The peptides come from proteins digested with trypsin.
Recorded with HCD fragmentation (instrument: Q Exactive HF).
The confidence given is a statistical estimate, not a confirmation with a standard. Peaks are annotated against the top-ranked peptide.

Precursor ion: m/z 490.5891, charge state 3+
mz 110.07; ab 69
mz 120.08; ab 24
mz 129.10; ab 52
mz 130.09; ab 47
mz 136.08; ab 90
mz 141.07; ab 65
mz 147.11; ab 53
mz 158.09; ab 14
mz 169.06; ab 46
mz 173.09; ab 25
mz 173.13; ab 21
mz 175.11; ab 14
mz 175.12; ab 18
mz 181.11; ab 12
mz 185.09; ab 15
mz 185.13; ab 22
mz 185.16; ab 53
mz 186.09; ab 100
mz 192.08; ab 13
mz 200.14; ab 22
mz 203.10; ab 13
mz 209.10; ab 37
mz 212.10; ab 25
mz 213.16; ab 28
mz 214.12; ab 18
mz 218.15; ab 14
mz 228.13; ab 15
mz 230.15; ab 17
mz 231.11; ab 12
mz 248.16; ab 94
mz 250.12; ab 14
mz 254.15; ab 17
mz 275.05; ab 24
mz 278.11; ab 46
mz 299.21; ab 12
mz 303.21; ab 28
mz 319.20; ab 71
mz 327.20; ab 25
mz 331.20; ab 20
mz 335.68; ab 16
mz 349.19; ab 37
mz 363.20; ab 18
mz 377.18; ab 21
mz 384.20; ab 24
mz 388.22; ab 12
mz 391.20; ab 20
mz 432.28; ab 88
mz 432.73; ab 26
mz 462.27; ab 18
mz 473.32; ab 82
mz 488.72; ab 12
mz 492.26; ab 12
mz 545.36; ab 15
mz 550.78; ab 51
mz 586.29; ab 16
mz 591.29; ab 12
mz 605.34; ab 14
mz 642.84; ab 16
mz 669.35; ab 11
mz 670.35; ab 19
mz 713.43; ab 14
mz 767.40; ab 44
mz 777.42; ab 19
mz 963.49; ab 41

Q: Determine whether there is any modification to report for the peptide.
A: Yes. Reportable: carbamidomethylation on C7.

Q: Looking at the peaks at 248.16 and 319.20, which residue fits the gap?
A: With a residue mass of 71.04, alanine (A) matches the gap of 71.04.

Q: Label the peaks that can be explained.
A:
- 147.11: y1 +K
- 248.16: y2 +T
- 319.20: y3 +A
- 432.28: y4 +L
- 545.36: y5 +I
- 963.49: y9
- 550.78: y10^2 +H
- 586.29: y11^2 +A
- 642.84: y12^2 +I
- 186.09: b2 +AN
- 129.10: y1-18
- 130.09: y1-17
- 230.15: y2-18
- 169.06: b2-17
- 158.09: a2
- 110.07: imm H

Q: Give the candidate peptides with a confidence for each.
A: ANIAHGC(cam)NSILATK
Conf.: 0.99
Lower-ranked matches: none close

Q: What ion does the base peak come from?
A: m/z 186.09 is due to b2, that is, the first 2 residues (AN), charge 1+.

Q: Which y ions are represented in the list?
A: y1, y2, y3, y4, y5, y9, y10, y11 and y12.

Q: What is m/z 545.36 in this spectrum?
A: Identity of m/z 545.36: y5 - the last 5 residues (ILATK), charge 1+.

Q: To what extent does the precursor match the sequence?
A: From the calculated m/z, 490.5892, an error of -0.1 ppm follows.